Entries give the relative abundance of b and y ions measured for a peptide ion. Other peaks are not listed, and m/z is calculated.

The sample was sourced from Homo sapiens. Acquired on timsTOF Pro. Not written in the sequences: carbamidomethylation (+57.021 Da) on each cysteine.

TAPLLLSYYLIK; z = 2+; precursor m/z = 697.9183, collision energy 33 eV
383.229 48 b(4)
496.313 100 b(5)
609.397 27 b(6)
696.429 54 b(7)
699.408 60 y(5)
786.440 81 y(6)
899.524 88 y(7)
1012.608 50 y(8)
1125.692 40 y(9)
1222.745 19 y(10)

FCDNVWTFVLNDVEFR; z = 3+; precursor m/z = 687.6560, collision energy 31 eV
451.230 86 y(3)
779.368 100 y(6)
892.452 62 y(7)
1070.440 12 b(8)
1138.589 17 y(9)

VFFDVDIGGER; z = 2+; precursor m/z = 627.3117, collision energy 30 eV
247.144 47 b(2)
304.162 54 y(2)
361.183 31 y(3)
394.213 36 b(3)
418.204 26 y(4)
509.239 45 b(4)
531.289 59 y(5)
608.308 22 b(5)
646.315 54 y(6)
723.335 38 b(6)
745.384 71 y(7)
860.411 91 y(8)
1007.479 100 y(9)
1079.504 28 b(10)
1154.548 19 y(10)

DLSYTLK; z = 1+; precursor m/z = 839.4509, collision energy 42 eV
479.214 83 b(4)
524.308 100 y(4)
580.261 28 b(5)
611.340 53 y(5)
693.345 75 b(6)

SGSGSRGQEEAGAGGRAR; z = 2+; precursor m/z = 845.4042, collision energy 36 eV
459.279 74 y(4)
587.337 45 y(6)
589.269 75 b(7)
715.396 52 y(8)
717.327 29 b(8)
844.438 96 y(9)
846.370 100 b(9)
973.481 21 y(10)
975.413 9 b(10)

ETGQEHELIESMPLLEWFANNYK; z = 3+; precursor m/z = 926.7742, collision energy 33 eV
310.176 41 y(2)
424.219 43 y(3)
462.707 47 b(8)²⁺
519.249 32 b(9)²⁺
538.262 52 y(4)
583.770 96 b(10)²⁺
592.790 36 y(9)²⁺
609.299 55 y(5)
627.286 53 b(11)²⁺
692.806 49 b(12)²⁺
697.859 100 y(11)²⁺
741.332 49 b(13)²⁺
756.367 21 y(6)
797.875 47 b(14)²⁺
854.417 24 b(15)²⁺
918.938 43 b(16)²⁺
924.406 22 b(8)
942.447 70 y(7)
1011.977 30 b(17)²⁺
1037.490 19 b(9)
1071.489 18 y(8)
1085.512 34 b(18)²⁺
1166.532 6 b(10)
1178.052 42 b(20)²⁺
1184.573 5 y(9)
1253.564 24 b(11)
1316.605 34 b(22)²⁺
1384.605 43 b(12)
1394.710 30 y(11)